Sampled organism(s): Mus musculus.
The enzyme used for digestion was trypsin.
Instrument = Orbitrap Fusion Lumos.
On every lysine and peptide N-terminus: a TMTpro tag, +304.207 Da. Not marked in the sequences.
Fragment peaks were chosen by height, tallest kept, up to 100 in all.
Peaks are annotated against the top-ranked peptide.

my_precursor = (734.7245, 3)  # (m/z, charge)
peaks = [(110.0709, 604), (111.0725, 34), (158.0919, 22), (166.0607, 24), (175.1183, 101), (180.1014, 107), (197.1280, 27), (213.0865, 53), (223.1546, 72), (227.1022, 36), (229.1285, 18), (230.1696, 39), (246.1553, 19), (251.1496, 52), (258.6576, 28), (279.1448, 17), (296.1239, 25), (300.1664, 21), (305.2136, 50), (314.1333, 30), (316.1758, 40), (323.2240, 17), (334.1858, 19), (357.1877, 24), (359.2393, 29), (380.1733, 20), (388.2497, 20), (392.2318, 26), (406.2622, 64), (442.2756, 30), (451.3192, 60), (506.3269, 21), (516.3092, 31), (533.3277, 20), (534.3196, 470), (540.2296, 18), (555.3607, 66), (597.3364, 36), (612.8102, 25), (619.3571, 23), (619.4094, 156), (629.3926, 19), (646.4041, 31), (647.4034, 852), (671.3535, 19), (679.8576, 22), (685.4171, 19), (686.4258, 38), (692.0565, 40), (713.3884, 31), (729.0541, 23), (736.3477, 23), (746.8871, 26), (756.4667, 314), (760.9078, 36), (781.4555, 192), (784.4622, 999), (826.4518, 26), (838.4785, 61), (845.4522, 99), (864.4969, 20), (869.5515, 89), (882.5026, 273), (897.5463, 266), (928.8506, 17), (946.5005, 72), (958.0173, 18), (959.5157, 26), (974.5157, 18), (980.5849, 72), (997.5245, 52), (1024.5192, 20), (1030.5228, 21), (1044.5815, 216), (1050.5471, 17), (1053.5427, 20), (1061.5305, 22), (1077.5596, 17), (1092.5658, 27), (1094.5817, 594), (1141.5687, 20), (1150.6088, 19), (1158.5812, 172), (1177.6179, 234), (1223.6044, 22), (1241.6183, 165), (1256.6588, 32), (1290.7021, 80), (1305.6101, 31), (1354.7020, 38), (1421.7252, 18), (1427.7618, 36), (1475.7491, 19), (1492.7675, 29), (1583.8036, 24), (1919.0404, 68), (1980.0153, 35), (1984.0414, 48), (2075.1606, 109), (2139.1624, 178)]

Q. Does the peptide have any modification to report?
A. Yes. To report: oxidation on M6 and oxidation on M13.

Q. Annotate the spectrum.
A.
m/z 175.1183: y1
m/z 246.1553: y2
m/z 359.2393: y3
m/z 619.3571: y5
m/z 845.4522: y7
m/z 946.5005: y8
m/z 1061.5305: y9
m/z 1158.5812: y10
m/z 1305.6101: y11
m/z 406.2622: b1
m/z 534.3196: b2
m/z 647.4034: b3
m/z 784.4622: b4
m/z 897.5463: b5
m/z 1044.5815: b6
m/z 1256.6588: b8
m/z 1583.8036: b11
m/z 158.0919: y1-NH3
m/z 229.1285: y2-NH3
m/z 442.2756: y4-CH4SO
m/z 555.3607: y5-CH4SO
m/z 781.4555: y7-CH4SO
m/z 882.5026: y8-CH4SO
m/z 997.5245: y9-CH4SO
m/z 1094.5817: y10-CH4SO
m/z 1241.6183: y11-CH4SO
m/z 1354.7020: y12-CH4SO
m/z 516.3092: b2-H2O
m/z 629.3926: b3-H2O
m/z 980.5849: b6-CH4SO
m/z 506.3269: a2
m/z 619.4094: a3
m/z 756.4667: a4
m/z 869.5515: a5
m/z 713.3884: precursor-CH4SO^3+
m/z 729.0541: precursor-NH3^3+
m/z 213.0865: int PD
m/z 223.1546: int IH-CO
m/z 227.1022: int PE
m/z 251.1496: int IH
m/z 296.1239: int PDT-H2O
m/z 314.1333: int PDT
m/z 540.2296: int PDTPE
m/z 110.0709: Imm-H
m/z 305.2136: cleaved tag
m/z 111.0725: Imm-H 13C

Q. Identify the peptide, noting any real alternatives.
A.
* TQIHIM(ox)PDTPEIM(ox)LAR	99%

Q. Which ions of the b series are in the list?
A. b1, b2, b3, b4, b5, b6, b8 and b11.

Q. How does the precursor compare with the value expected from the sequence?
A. The error is +0.3 ppm relative to the theoretical m/z of 734.7242.

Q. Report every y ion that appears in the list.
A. y1, y2, y3, y5, y7, y8, y9, y10 and y11.